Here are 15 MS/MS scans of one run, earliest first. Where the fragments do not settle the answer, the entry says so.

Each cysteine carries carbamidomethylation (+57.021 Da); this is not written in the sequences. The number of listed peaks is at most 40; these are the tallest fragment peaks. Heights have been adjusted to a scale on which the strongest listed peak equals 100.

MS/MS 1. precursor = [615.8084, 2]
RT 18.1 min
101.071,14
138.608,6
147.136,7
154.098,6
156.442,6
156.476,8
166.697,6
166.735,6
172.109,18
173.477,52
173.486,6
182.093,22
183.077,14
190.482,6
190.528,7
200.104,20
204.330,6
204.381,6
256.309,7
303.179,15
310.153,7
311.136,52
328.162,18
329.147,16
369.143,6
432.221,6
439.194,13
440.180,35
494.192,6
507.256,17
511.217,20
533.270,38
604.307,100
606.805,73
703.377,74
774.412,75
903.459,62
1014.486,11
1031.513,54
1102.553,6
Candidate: QAQEAVATEAGR
Reliability: 99%
Annotated peaks: 101.071 a1 | 172.109 a2 | 182.093 b2-H2O | 183.077 b2-NH3 | 200.104 b2 | 303.179 y3 | 310.153 b3-H2O | 311.136 b3-NH3 | 328.162 b3 | 329.147 AQE internal | 432.221 y4 | 439.194 b4-H2O | 440.180 b4-NH3 | 507.256 y10-H2O 2+ | 511.217 b5-NH3 | 533.270 y5 | 604.307 y6 | 606.805 prec-H2O 2+ | 703.377 y7 | 774.412 y8 | 903.459 y9 | 1014.486 y10-NH3 | 1031.513 y10 | 1102.553 y11

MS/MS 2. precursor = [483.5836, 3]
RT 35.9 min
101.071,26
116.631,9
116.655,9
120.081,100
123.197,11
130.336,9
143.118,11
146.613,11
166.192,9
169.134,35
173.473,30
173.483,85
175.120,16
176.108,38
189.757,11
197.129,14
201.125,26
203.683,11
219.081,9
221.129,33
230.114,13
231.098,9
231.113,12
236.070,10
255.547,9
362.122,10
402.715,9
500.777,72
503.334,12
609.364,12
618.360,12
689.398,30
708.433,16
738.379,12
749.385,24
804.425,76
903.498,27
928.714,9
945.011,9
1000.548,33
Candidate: FTEAPVDADTVKR
Reliability: 99%
Annotated peaks: 120.081 imm. F | 169.134 PV-CO internal | 175.120 y1 | 197.129 PV internal | 201.125 TV internal | 221.129 a2 | 231.098 TE internal | 231.113 b2-H2O | 402.715 y7 2+ | 500.777 y9 2+ | 503.334 y4 | 618.360 y5 | 689.398 y6 | 804.425 y7 | 903.498 y8 | 1000.548 y9

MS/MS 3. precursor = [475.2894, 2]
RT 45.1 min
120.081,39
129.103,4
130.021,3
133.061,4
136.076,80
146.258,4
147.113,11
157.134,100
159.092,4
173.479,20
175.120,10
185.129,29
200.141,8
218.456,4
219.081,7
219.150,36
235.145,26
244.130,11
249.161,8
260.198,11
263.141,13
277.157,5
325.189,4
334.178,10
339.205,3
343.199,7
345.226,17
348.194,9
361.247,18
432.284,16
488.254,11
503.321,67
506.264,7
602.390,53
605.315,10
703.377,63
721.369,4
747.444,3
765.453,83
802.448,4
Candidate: ALYVAATIK
Reliability: 99%
Annotated peaks: 129.103 y1-H2O | 136.076 imm. Y | 147.113 y1 | 157.134 a2 | 185.129 b2 | 235.145 YV-CO internal | 244.130 AAT internal | 249.161 LY-CO internal | 260.198 y2 | 263.141 YV internal | 277.157 LY internal | 334.178 YVA internal | 343.199 VAAT internal | 348.194 b3 | 361.247 y3 | 432.284 y4 | 503.321 y5 | 602.390 y6 | 747.444 y7-H2O | 765.453 y7

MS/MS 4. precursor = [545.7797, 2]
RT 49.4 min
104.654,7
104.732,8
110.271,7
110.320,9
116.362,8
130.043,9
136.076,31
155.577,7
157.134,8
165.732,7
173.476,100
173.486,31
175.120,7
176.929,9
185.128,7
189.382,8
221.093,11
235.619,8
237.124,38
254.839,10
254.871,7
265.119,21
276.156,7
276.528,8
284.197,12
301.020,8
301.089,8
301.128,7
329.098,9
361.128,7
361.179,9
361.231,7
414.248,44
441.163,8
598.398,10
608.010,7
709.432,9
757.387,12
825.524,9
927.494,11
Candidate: YGLDIDPAAR
Reliability: 99%
Annotated peaks: 136.076 imm. Y | 175.120 y1 | 221.093 b2 | 414.248 y4 | 757.387 y7 | 927.494 y9

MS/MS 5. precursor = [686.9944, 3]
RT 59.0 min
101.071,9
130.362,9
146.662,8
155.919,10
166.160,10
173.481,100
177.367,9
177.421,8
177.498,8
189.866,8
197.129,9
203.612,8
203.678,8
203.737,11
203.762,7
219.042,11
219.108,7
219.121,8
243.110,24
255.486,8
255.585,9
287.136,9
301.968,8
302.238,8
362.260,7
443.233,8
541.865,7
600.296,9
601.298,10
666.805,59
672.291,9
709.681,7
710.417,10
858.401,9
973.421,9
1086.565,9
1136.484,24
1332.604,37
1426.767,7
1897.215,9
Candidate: GGQVTQGVPVYDSVHEACR
Reliability: 90%
Annotated peaks: 101.071 imm. Q | 243.110 b3 | 287.136 TQG internal | 666.805 y11 2+ | 672.291 y5 | 858.401 y7 | 973.421 y8 | 1086.565 b11 | 1136.484 y9 | 1332.604 y11

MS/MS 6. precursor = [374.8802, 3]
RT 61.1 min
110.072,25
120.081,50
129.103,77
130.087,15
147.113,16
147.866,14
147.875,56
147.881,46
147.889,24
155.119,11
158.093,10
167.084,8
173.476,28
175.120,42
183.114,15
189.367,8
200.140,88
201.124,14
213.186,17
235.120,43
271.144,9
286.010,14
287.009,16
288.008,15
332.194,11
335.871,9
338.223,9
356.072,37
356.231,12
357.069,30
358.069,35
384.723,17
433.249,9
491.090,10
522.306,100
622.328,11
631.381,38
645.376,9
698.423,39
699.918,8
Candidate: TGVPHSVLNAK
Reliability: 90%
Annotated peaks: 110.072 imm. H | 129.103 y1-H2O | 130.087 y1-NH3 | 147.113 y1 | 200.140 y2-H2O | 201.124 y2-NH3 | 332.194 y3 | 384.723 y7 2+ | 433.249 y8 2+ | 631.381 y6

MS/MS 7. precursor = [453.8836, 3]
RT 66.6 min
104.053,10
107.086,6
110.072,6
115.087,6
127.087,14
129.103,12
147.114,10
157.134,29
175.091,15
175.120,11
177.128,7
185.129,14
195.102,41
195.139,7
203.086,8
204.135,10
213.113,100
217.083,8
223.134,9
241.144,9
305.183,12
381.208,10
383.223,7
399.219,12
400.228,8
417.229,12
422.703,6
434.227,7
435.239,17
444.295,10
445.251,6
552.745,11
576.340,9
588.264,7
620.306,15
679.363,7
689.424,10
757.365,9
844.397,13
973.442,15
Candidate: LAAMESHWETGK
Reliability: 99%
Annotated peaks: 104.053 imm. M | 110.072 imm. H | 129.103 y1-H2O | 147.114 y1 | 157.134 a2 | 185.129 b2 | 204.135 y2 | 305.183 y3 | 422.703 y7 2+ | 434.227 y4 | 552.745 y9 2+ | 588.264 y10 2+ | 620.306 y5 | 757.365 y6 | 844.397 y7 | 973.442 y8

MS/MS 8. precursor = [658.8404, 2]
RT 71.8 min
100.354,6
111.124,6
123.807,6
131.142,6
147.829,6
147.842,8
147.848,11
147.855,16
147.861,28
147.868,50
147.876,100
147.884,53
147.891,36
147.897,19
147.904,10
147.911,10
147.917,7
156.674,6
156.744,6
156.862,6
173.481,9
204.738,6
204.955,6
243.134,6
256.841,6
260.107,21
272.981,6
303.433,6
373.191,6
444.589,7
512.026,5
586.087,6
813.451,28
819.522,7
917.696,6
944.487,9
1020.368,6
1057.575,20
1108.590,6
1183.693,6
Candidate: VCIMPDIDVVR
Reliability: 90%
Annotated peaks: 260.107 b2 | 373.191 b3 | 813.451 y7 | 944.487 y8 | 1057.575 y9

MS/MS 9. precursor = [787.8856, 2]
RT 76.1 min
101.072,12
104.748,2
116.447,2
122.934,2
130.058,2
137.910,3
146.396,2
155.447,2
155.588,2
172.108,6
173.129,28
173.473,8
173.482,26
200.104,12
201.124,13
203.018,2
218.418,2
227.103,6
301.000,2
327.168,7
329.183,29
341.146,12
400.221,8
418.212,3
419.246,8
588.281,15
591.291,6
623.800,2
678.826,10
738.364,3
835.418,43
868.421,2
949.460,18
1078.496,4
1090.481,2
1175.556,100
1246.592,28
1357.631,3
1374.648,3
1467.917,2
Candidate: TVQAPENPFGDMLR
Reliability: 99%
Annotated peaks: 101.072 imm. Q | 172.108 QA-CO internal | 173.129 a2 | 200.104 QA internal | 201.124 b2 | 227.103 PE internal | 329.183 b3 | 341.146 PEN internal | 400.221 b4 | 418.212 y7 2+ | 419.246 y3 | 588.281 y10 2+ | 591.291 y5 | 623.800 y11 2+ | 678.826 y12-H2O 2+ | 738.364 y6 | 835.418 y7 | 949.460 y8 | 1078.496 y9 | 1175.556 y10 | 1246.592 y11 | 1357.631 y12-NH3 | 1374.648 y12

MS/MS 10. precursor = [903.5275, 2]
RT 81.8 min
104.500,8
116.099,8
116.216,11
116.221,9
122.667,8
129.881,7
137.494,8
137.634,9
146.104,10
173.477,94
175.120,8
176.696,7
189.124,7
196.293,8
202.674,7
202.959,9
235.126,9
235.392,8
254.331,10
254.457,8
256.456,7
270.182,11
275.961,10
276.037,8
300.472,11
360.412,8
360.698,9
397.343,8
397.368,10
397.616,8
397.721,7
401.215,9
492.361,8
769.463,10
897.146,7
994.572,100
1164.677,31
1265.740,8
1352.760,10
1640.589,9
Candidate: VAVLASTGLPQPVVEAVR
Reliability: 90%
Annotated peaks: 175.120 y1 | 270.182 b3 | 769.463 y7 | 994.572 y9 | 1164.677 y11 | 1265.740 y12 | 1352.760 y13

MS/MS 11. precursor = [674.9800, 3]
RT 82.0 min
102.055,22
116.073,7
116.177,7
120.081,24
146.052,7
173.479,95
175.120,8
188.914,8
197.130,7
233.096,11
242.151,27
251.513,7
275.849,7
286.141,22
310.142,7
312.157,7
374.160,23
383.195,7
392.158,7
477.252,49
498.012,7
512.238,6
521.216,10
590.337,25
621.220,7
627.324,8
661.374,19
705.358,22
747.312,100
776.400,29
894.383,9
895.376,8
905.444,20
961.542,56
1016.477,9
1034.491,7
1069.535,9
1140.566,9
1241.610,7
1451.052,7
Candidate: NYNLPVDAELFPEGCER
Reliability: 90%
Annotated peaks: 102.055 imm. E | 120.081 imm. F | 175.120 y1 | 286.141 VDA internal | 312.157 PVD internal | 374.160 y6 2+ | 383.195 PVDA internal | 392.158 b3 | 512.238 PVDAE internal | 521.216 y4 | 747.312 y6 | 894.383 y7 | 1016.477 b9

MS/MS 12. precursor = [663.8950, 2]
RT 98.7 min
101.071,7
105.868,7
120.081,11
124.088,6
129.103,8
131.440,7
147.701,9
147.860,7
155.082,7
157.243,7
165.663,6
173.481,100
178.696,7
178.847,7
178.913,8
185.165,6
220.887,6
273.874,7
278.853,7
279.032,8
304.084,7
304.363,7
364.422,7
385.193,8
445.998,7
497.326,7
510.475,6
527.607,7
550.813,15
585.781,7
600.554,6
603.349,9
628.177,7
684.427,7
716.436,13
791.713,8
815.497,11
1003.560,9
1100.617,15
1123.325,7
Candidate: LLPGMVLVETVR
Reliability: 90%
Annotated peaks: 550.813 y10 2+ | 603.349 y5 | 716.436 y6 | 815.497 y7 | 1003.560 y9 | 1100.617 y10

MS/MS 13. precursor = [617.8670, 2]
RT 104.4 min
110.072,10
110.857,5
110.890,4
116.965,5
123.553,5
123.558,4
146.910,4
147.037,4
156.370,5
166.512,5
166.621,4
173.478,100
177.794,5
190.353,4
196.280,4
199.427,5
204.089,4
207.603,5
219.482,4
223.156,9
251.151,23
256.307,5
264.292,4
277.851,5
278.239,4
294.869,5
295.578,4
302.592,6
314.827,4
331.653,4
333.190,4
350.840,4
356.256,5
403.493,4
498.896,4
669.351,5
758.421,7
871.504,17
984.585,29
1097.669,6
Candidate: HLLLGNEAIVR
Reliability: 90%
Annotated peaks: 110.072 imm. H | 223.156 a2 | 251.151 b2 | 758.421 y7 | 871.504 y8 | 984.585 y9 | 1097.669 y10

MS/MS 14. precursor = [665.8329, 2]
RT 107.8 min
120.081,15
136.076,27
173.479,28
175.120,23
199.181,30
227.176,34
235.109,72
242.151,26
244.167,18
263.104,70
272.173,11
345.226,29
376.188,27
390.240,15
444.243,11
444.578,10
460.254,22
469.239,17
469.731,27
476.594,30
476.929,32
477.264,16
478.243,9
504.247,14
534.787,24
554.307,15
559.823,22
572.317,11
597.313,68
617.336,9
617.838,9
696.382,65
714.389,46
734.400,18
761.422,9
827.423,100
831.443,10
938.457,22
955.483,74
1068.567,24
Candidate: DFLQMVHDAVR
Reliability: 99%
Annotated peaks: 120.081 imm. F | 175.120 y1 | 235.109 a2 | 242.151 LQ internal | 263.104 b2 | 345.226 y3 | 376.188 b3 | 460.254 y4 | 469.239 y8-H2O 2+ | 469.731 y8-NH3 2+ | 478.243 y8 2+ | 504.247 b4 | 534.787 y9 2+ | 597.313 y5 | 696.382 y6 | 827.423 y7 | 938.457 y8-NH3 | 955.483 y8 | 1068.567 y9

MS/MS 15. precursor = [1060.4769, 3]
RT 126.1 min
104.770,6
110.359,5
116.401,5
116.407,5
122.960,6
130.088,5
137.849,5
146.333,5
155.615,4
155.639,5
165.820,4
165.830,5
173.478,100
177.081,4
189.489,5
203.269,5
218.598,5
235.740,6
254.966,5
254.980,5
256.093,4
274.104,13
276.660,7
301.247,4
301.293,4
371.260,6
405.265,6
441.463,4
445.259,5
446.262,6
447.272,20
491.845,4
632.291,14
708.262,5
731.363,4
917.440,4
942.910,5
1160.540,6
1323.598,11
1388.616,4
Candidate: GSEIM(ox)PTEPYLLGSHSGCCGIWVSGPDEK
Reliability: 60%
Annotated peaks: 130.088 y1-NH3 | 256.093 b3-H2O | 274.104 b3 | 632.291 y6 | 731.363 y7 | 917.440 y8 | 1323.598 y24 2+ | 1388.616 y25-NH3 2+

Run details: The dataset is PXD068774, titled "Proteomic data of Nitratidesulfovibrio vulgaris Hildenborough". This one is from Nitratidesulfovibrio vulgaris str. Hildenborough. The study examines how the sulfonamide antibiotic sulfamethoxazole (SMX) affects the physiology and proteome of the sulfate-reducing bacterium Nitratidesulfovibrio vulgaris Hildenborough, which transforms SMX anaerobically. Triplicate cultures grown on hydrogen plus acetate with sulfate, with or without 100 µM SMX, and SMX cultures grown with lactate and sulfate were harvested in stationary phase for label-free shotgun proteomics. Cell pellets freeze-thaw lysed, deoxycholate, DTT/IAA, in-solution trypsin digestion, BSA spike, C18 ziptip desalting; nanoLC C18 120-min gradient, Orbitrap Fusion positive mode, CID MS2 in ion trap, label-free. Experimental condition: strain: Hildenborough DSM 644; material: whole cell pellet; treatment: no sulfamethoxazole; dose: 0 µM; medium: hydrogen, acetate, sulfate; time: day 31, late stationary phase; extract: tryptic digest of crude extract. Digestion of the proteins employed trypsin. Run on Orbitrap Fusion, fragmented with HCD.